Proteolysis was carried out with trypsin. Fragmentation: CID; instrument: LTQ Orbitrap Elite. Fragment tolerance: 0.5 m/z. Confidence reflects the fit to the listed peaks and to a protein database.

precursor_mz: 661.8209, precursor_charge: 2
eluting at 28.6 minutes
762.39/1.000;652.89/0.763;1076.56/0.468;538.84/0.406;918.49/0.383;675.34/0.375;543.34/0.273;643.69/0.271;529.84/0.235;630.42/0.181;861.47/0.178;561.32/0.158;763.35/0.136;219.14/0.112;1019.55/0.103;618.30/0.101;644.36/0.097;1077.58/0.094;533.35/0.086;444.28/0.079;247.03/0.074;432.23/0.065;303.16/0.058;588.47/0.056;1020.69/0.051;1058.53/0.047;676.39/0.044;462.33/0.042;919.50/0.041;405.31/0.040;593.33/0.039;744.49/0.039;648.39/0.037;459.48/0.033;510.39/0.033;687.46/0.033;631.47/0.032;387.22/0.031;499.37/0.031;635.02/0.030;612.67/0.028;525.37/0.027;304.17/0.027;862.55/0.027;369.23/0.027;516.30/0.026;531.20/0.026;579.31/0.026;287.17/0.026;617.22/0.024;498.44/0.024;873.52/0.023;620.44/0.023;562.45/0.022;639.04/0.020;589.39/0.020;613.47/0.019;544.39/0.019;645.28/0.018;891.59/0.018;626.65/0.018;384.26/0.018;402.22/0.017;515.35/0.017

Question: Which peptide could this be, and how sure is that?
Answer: {"FVGTGVSGGEEGAR": 0.99}

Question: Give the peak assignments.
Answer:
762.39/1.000 [y_8];652.89/0.763 [p-H2O²⁺];1076.56/0.468 [y_12];538.84/0.406 [y_12²⁺];918.49/0.383 [y_10];675.34/0.375 [y_7];543.34/0.273 [b_6-H2O or y_5-H2O];643.69/0.271 [?];529.84/0.235 [y_12-H2O²⁺];630.42/0.181 [b_7-H2O];861.47/0.178 [y_9];561.32/0.158 [y_5 or b_6];763.35/0.136 [y_8 13C];219.14/0.112 [a_2];1019.55/0.103 [y_11];618.30/0.101 [y_6];644.36/0.097 [?];1077.58/0.094 [b_12];533.35/0.086 [a_6];444.28/0.079 [b_5-H2O];247.03/0.074 [?];432.23/0.065 [y_4];303.16/0.058 [y_3];588.47/0.056 [y_13²⁺];1020.69/0.051 [y_11 13C];1058.53/0.047 [y_12-H2O];676.39/0.044 [y_7 13C];462.33/0.042 [b_5];919.50/0.041 [y_10 13C];405.31/0.040 [b_4];593.33/0.039 [?];744.49/0.039 [?];648.39/0.037 [b_7];459.48/0.033 [?];510.39/0.033 [y_11²⁺];687.46/0.033 [b_8-H2O];631.47/0.032 [b_7-H2O 13C];387.22/0.031 [b_4-H2O];499.37/0.031 [?];635.02/0.030 [?];612.67/0.028 [?];525.37/0.027 [?];304.17/0.027 [b_3];862.55/0.027 [y_9 13C];369.23/0.027 [?];516.30/0.026 [?];531.20/0.026 [?];579.31/0.026 [?];287.17/0.026 [?];617.22/0.024 [?];498.44/0.024 [?];873.52/0.023 [b_10-H2O];620.44/0.023 [a_7];562.45/0.022 [?];639.04/0.020 [?];589.39/0.020 [?];613.47/0.019 [?];544.39/0.019 [?];645.28/0.018 [?];891.59/0.018 [?];626.65/0.018 [?];384.26/0.018 [?];402.22/0.017 [?];515.35/0.017 [?]

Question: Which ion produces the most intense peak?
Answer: m/z 762.39 represents y_8, namely the last 8 residues (SGGEEGAR), charge 1+.

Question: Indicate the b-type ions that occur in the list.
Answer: b3, b4, b5, b7 and b12.

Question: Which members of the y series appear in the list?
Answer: y3, y4, y6, y7, y8, y9, y10, y11, y12 and y13.

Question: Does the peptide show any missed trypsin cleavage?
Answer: Zero.